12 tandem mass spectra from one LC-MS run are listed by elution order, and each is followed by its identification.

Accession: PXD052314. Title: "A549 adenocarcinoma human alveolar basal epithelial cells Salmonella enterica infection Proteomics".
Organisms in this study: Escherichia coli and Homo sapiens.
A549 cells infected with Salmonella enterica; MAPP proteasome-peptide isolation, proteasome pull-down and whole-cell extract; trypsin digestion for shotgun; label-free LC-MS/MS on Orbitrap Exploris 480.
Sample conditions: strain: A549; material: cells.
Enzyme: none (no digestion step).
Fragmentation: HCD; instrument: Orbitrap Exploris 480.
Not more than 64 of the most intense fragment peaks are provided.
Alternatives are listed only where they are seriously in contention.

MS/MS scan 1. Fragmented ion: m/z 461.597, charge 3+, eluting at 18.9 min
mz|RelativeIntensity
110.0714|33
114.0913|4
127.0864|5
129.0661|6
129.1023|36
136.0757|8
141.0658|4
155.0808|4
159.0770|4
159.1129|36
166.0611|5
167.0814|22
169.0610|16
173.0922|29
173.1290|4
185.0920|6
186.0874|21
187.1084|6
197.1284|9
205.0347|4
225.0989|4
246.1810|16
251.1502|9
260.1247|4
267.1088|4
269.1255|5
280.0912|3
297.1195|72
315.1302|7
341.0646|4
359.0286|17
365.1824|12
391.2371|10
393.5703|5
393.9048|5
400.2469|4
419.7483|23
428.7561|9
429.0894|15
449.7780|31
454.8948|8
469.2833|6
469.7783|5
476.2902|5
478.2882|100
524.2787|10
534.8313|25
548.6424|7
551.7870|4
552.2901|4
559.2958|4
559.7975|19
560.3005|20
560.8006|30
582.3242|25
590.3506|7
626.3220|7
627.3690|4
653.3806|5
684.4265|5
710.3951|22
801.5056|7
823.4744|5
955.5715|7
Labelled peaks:
246.1810 y2
449.7780 y8^2
955.5715 y9
478.2882 y9^2
534.8313 y10^2
627.3690 y12^2
315.1302 b3
469.2833 y9-18^2
469.7783 y9-17^2
590.3506 y11-17^2
169.0610 b2-18
297.1195 b3-18
560.3005 b11-18^2
159.0770 a2
127.0864 int GP-28
155.0808 int GP
186.0874 int GQ
Peptide: EGQLGPAERAKKV
Estimated probability: 99%
Share of listed intensity explained: 40%; From protein: Elongation factor 2 (EEF2, P13639); Protein positions: 241-253; Measured neutral mass: 1381.769 Da

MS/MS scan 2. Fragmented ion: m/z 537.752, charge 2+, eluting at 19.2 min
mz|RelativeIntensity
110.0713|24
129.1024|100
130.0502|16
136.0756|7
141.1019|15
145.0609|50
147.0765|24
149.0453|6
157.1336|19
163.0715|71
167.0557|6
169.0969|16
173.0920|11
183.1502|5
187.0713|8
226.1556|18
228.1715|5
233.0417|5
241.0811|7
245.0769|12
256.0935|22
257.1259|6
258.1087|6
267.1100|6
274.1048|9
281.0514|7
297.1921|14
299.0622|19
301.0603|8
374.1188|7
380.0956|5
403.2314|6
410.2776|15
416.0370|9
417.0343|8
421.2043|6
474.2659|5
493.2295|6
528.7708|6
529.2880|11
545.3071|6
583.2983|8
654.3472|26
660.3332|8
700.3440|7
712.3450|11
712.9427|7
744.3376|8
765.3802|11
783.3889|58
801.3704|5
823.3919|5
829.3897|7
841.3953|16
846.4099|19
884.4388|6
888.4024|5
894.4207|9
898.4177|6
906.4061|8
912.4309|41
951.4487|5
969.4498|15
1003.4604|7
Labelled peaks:
163.0715 y2
906.4061 y8
1003.4604 y9
169.0969 b2
297.1921 b3
410.2776 b4
654.3472 b6
783.3889 b7
912.4309 b8
969.4498 b9
145.0609 y2-18
274.1048 y3-18
888.4024 y8-18
493.2295 y9-18^2
765.3802 b7-18
894.4207 b8-18
951.4487 b9-18
141.1019 a2
884.4388 a8
187.0713 int EG
226.1556 int PK
245.0769 int ED
374.1188 int EDE
Peptide: APKIEDEEGS
Estimated probability: 99%
Share of listed intensity explained: 48%; From protein: Proliferating cell nuclear antigen (PCNA, P12004); Protein positions: 252-261; Measured neutral mass: 1073.489 Da
Apparently also in the isolation window: KVWDAAKQQ [z=2] - y1 147.0765, b2 228.1715, y3 403.2314, y4 474.2659, y5 545.3071, y6 660.3332, y7 846.4099

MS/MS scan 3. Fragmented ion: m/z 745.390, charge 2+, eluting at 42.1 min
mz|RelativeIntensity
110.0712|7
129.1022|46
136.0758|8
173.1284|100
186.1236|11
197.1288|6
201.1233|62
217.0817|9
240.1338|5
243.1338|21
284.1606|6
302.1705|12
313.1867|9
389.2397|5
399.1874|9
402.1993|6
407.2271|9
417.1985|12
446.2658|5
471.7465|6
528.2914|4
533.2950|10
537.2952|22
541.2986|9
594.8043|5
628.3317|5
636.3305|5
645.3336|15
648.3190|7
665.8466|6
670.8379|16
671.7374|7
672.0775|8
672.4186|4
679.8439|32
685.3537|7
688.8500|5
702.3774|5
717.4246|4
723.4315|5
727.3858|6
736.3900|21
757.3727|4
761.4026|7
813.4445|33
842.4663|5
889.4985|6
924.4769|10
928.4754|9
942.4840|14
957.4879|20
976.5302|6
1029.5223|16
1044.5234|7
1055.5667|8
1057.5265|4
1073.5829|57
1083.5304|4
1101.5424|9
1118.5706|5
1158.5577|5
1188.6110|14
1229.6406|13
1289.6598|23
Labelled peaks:
389.2397 y3
446.2658 y4
533.2950 y5
648.3190 y6
761.4026 y7
889.4985 y8
976.5302 y9
1073.5829 y10
537.2952 y10^2
1188.6110 y11
594.8043 y11^2
1289.6598 y12
645.3336 y12^2
201.1233 b2
302.1705 b3
417.1985 b4
842.4663 b8
957.4879 b9
1044.5234 b10
1101.5424 b11
1229.6406 b12
679.8439 b13^2
243.1338 y2-18
1055.5667 y10-18
528.2914 y10-18^2
636.3305 y12-18^2
284.1606 b3-18
399.1874 b4-18
1083.5304 b11-18
670.8379 b13-18^2
173.1284 a2
736.3900 parent-18^2
186.1236 int GK
217.0817 int TD
313.1867 int PSK
402.1993 int SGKE
541.2986 int PSKLD
628.3317 int PSKLDS
Peptide: SLTDPSKLDSGKEL
Estimated probability: 99%
Share of listed intensity explained: 71%; Measured neutral mass: 1488.765 Da

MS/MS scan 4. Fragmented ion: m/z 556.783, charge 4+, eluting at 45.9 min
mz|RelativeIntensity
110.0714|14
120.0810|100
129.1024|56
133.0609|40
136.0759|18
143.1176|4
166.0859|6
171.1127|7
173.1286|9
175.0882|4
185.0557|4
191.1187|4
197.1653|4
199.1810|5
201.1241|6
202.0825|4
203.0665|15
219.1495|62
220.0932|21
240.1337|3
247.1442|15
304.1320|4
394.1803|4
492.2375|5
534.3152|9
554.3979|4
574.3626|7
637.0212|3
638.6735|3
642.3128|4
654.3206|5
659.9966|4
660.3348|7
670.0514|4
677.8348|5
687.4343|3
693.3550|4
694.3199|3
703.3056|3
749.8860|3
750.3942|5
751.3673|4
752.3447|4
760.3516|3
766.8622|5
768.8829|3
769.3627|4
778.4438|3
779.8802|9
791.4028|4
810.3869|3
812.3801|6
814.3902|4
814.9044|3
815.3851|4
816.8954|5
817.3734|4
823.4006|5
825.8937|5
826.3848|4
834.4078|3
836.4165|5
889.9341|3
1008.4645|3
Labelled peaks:
133.0609 y1
220.0932 y2
574.3626 y5
687.4343 y6
659.9966 y17^3
247.1442 b2
394.1803 b3
825.8937 b14^2
889.9341 b15^2
202.0825 y2-18
203.0665 y2-17
817.3734 b14-17^2
219.1495 a2
173.1286 int SL-28
201.1241 int SL
304.1320 int VM[Oxidation]G
110.0714 imm H
120.0810 imm F
136.0759 imm Y
660.3348 y17^3 isotope
Peptide: FVM[Oxidation]GVNHEKYDNSLKIISN
Estimated probability: 90%
Share of listed intensity explained: 59%; From protein: Glyceraldehyde-3-phosphate dehydrogenase (GAPDH, P04406); Protein positions: 131-149; Measured neutral mass: 2223.103 Da

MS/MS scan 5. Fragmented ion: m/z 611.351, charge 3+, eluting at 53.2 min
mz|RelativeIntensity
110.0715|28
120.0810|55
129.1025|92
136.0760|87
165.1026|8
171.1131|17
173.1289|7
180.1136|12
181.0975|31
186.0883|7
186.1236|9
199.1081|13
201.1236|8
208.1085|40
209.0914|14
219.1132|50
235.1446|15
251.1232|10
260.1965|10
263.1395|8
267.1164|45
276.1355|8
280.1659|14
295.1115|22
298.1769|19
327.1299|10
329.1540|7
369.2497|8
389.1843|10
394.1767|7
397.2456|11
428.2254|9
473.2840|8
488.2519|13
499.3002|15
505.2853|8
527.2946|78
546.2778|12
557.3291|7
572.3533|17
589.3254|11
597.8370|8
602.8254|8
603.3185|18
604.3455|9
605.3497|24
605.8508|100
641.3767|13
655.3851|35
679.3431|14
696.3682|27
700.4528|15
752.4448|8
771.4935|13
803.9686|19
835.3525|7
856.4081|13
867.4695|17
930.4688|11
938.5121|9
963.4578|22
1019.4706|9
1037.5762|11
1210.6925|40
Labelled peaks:
473.2840 y4
572.3533 y5
700.4528 y6
771.4935 y7
557.3291 y11^2
1210.6925 y12
605.8508 y12^2
655.3851 y13^2
803.9686 y16^2
171.1131 y2-18
208.1085 b2-18
209.0914 b2-17
604.3455 b6-18
930.4688 b10-18
605.3497 parent-18^3
280.1659 int PTV-18
298.1769 int PTV
327.1299 int PGGD
397.2456 int PTVV
Peptide: QPPTVVPGGDLAKVQRAV
Estimated probability: 90%
Share of listed intensity explained: 32%; Measured neutral mass: 1831.031 Da

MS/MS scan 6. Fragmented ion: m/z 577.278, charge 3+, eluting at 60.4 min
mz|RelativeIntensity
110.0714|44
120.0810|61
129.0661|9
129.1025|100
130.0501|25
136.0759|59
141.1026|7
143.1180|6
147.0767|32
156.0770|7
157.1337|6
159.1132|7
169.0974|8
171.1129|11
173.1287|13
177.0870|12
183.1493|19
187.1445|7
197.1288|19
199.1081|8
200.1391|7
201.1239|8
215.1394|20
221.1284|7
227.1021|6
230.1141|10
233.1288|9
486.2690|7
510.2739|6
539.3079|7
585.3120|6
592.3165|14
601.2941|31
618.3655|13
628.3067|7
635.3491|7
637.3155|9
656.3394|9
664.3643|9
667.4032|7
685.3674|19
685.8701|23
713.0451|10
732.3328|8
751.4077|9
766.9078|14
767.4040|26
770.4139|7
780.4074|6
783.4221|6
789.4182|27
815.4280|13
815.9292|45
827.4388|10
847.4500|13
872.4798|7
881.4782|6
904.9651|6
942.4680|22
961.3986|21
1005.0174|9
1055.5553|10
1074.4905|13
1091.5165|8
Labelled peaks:
147.0767 y1
656.3394 y5
486.2690 b4
601.2941 b5
732.3328 b6
961.3986 b8
1074.4905 b9
637.3155 b11^2
129.0661 y1-18
130.0501 y1-17
628.3067 b11-18^2
510.2739 int KAFY
120.0810 imm F
136.0759 imm Y
Peptide: RSEIDMNDIKAFYQ
Estimated probability: 99%
Share of listed intensity explained: 30%; From protein: Annexin A1 (ANXA1, P04083); Protein positions: 303-316; Measured neutral mass: 1728.812 Da

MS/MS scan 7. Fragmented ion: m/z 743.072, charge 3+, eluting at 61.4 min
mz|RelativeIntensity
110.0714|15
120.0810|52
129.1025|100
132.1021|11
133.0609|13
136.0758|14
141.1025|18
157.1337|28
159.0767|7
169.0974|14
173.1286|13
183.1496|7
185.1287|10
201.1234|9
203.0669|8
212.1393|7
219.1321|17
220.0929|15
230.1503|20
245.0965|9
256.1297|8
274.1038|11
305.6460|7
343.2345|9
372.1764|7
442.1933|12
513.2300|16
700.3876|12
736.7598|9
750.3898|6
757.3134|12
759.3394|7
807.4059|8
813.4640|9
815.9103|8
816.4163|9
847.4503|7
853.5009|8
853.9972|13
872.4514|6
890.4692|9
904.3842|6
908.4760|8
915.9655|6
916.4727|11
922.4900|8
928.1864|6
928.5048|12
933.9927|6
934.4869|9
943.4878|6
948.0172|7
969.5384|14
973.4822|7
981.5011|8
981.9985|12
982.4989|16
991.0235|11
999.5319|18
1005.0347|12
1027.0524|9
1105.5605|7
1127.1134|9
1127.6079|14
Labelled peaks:
132.1021 y1
219.1321 y2
999.5319 y18^2
230.1503 b2
343.2345 b3
700.3876 b6
813.4640 b7
948.0172 b17^2
1005.0347 b18^2
201.1234 y2-18
933.9927 y17-18^2
991.0235 y18-17^2
212.1393 b2-18
372.1764 int LEE
120.0810 imm F
934.4869 y17-18^2 isotope
Peptide: TKLEEVLTNKKTTFFGGNSI
Estimated probability: 90%
Share of listed intensity explained: 27%; From protein: Glutathione S-transferase omega-1 (GSTO1, P78417); Protein positions: 151-170; Measured neutral mass: 2226.194 Da

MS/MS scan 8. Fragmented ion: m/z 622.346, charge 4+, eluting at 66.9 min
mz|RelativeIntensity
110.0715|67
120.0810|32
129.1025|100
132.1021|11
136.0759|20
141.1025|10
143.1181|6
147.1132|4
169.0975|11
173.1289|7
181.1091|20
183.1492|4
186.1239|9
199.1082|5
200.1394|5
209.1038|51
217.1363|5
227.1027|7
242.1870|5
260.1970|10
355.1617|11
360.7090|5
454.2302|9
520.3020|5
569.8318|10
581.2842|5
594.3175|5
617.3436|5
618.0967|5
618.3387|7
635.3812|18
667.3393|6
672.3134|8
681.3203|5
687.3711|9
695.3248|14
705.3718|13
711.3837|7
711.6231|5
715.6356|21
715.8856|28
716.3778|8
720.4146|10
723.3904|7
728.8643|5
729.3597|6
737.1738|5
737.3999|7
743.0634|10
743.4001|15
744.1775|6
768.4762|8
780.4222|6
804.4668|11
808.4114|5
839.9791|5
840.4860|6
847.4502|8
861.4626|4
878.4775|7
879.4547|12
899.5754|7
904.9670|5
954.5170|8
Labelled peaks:
132.1021 y1
260.1970 y2
899.5754 y8
804.4668 y15^2
839.9791 y16^2
209.1038 b2
581.2842 b6
695.3248 b7
808.4114 b8
879.4547 b9
681.3203 b14^2
705.3718 b21^3
743.0634 b22^3
242.1870 y2-18
672.3134 b14-18^2
728.8643 b15-18^2
181.1091 a2
618.0967 parent-17^4
110.0715 imm H
120.0810 imm F
729.3597 b15-18^2 isotope
743.4001 b22^3 isotope
840.4860 y16^2 isotope
Peptide: HAGPFANIAHGNSSIIADRIALKL
Estimated probability: 90%
Share of listed intensity explained: 43%; From protein: C-1-tetrahydrofolate synthase, cytoplasmic (MTHFD1, P11586); Protein positions: 635-658; Measured neutral mass: 2485.355 Da

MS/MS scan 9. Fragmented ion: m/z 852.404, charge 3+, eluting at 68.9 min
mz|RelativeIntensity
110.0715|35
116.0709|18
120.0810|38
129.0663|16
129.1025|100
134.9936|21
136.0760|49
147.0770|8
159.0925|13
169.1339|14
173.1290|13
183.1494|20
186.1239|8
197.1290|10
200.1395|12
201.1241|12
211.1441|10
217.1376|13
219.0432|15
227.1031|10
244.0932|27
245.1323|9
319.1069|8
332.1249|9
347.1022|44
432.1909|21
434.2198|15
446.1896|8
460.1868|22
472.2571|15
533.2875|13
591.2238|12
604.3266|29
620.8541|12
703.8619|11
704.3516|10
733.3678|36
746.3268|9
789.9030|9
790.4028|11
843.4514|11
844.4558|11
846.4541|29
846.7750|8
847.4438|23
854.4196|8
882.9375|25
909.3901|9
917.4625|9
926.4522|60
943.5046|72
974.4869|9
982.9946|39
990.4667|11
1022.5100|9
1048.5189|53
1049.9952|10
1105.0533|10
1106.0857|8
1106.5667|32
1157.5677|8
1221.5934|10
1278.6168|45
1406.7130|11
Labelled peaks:
147.0770 y1
434.2198 y3
533.2875 y4
604.3266 y5
733.3678 y6
846.4541 y7
943.5046 y8
472.2571 y8^2
1106.5667 y9
1221.5934 y10
1278.6168 y11
1406.7130 y12
703.8619 y12^2
789.9030 y14^2
854.4196 y15^2
882.9375 y16^2
926.4522 y17^2
982.9946 y18^2
1048.5189 y19^2
1105.0533 y20^2
129.0663 b2
244.0932 b3
347.1022 b4
460.1868 b5
591.2238 b6
974.4869 y18-17^2
319.1069 a4
432.1909 a5
173.1290 int LS-28
183.1494 int PL-28
186.1239 int KG
200.1395 int AK
201.1241 int LS
211.1441 int PL
217.1376 int IM-28
219.0432 int DC
245.1323 int IM
136.0760 imm Y
790.4028 y14^2 isotope
Peptide: GADCIMLSGETAKGDYPLEAVRMQ
Estimated probability: 99%
Share of listed intensity explained: 67%; From protein: Pyruvate kinase PKM (PKM, P14618); Protein positions: 355-378; Measured neutral mass: 2554.190 Da

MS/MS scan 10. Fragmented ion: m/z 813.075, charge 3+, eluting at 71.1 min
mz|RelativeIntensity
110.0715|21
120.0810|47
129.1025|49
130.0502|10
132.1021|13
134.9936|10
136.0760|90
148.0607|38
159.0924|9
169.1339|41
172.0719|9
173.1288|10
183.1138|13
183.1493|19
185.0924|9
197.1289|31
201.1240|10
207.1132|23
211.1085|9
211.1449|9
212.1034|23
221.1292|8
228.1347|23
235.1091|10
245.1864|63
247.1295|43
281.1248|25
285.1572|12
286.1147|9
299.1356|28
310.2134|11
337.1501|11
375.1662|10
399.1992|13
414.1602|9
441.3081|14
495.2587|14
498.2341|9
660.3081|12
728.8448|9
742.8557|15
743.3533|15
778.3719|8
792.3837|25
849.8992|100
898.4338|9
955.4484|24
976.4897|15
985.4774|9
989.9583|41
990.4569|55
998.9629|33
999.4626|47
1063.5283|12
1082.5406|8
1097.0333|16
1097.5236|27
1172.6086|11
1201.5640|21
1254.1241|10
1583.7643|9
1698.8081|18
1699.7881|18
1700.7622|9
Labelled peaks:
132.1021 y1
245.1864 y2
441.3081 y4
235.1091 b2
1201.5640 b11
742.8557 b13^2
1583.7643 b14
792.3837 b14^2
1698.8081 b15
849.8992 b15^2
898.4338 b16^2
955.4484 b17^2
998.9629 b18^2
1097.0333 b20^2
375.1662 b4-18
989.9583 b18-18^2
990.4569 b18-17^2
207.1132 a2
169.1339 int PV-28
185.0924 int SP
197.1289 int PV
212.1034 int PN
281.1248 int PNS-18
299.1356 int PNS
310.2134 int PVL
414.1602 int DPNS
495.2587 int PNSPV
498.2341 int PWVD
110.0715 imm H
136.0760 imm Y
159.0924 imm W
743.3533 b13^2 isotope
999.4626 b18^2 isotope
Peptide: AYSALGSHREEPWVDPNSPVLL
Estimated probability: 90%
Share of listed intensity explained: 64%; Measured neutral mass: 2436.203 Da

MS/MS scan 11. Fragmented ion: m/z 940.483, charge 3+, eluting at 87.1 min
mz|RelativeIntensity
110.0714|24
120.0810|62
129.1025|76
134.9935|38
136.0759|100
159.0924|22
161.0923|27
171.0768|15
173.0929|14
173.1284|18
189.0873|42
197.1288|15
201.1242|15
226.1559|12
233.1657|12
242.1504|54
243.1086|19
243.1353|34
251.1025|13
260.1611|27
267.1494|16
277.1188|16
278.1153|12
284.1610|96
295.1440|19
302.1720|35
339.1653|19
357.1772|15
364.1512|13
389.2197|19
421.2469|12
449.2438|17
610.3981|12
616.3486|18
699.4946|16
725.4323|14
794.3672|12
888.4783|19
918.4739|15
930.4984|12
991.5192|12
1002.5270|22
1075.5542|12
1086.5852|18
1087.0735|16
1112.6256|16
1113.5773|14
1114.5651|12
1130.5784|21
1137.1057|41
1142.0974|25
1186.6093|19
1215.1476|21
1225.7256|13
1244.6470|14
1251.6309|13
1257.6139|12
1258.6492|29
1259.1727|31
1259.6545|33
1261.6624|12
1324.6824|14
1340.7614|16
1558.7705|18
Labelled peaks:
260.1611 y2
1259.6545 y21^2
189.0873 b2
302.1720 b3
449.2438 b4
1558.7705 b13
1142.0974 b20^2
242.1504 y2-18
243.1353 y2-17
357.1772 y3-17
918.4739 y8-17
1244.6470 y11-17
930.4984 y16-17^2
171.0768 b2-18
284.1610 b3-18
794.3672 b7-18
161.0923 a2
421.2469 a4
173.1284 int SI-28
201.1242 int SI
226.1559 int PK
243.1086 int NQ
267.1494 int FF-28
277.1188 int FE
278.1153 int YN
295.1440 int FF
364.1512 int FES
389.2197 int PYK
610.3981 int PKTGLI
616.3486 int PYKLN
120.0810 imm F
136.0759 imm Y
Peptide: TSIFFESMPYKLNPKTGLIDYNQL
Estimated probability: 90%
Share of listed intensity explained: 57%; From protein: Serine hydroxymethyltransferase, mitochondrial (SHMT2, P34897); Protein positions: 186-209; Measured neutral mass: 2818.427 Da

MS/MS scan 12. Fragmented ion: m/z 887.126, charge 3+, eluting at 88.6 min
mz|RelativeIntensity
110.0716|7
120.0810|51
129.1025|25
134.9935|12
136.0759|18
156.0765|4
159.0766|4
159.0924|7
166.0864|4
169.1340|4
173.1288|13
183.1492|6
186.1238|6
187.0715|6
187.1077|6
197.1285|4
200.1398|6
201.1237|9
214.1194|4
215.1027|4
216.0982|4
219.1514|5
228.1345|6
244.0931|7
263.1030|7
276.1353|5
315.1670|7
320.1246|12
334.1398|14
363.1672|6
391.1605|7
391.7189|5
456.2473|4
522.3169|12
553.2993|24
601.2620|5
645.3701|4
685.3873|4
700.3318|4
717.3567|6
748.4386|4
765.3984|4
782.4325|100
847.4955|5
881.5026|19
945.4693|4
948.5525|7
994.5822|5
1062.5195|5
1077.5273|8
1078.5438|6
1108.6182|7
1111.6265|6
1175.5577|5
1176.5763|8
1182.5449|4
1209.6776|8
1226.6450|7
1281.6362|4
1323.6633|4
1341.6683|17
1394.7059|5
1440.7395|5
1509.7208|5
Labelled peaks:
156.0765 y1
522.3169 y4
685.3873 y5
782.4325 y6
391.7189 y6^2
881.5026 y7
994.5822 y8
1108.6182 y9
1209.6776 y10
263.1030 b2
320.1246 b3
391.1605 b4
717.3567 b7
945.4693 b9
1175.5577 b11
765.3984 y6-17
601.2620 b6-17
700.3318 b7-17
363.1672 a4
169.1340 int VP-28
186.1238 int NV-28
187.1077 int VD-28
197.1285 int VP
200.1398 int LN-28
214.1194 int NV
215.1027 int VD
216.0982 int TN
228.1345 int LN
244.0931 int DGA
276.1353 int FQ
110.0716 imm H
120.0810 imm F
136.0759 imm Y
Peptide: FDGALNVDLTEFQTNLVPYPRIH
Estimated probability: 99%
Share of listed intensity explained: 59%; Measured neutral mass: 2658.356 Da
Apparently also in the isolation window: GEFVDDYTVRVIDVF [z=2] - y1 166.0864, b2 187.0715, b3 334.1398, y6 748.4386, y8 948.5525, b10 1182.5449, y10 1226.6450, y11 1341.6683, y12 1440.7395, b13 1509.7208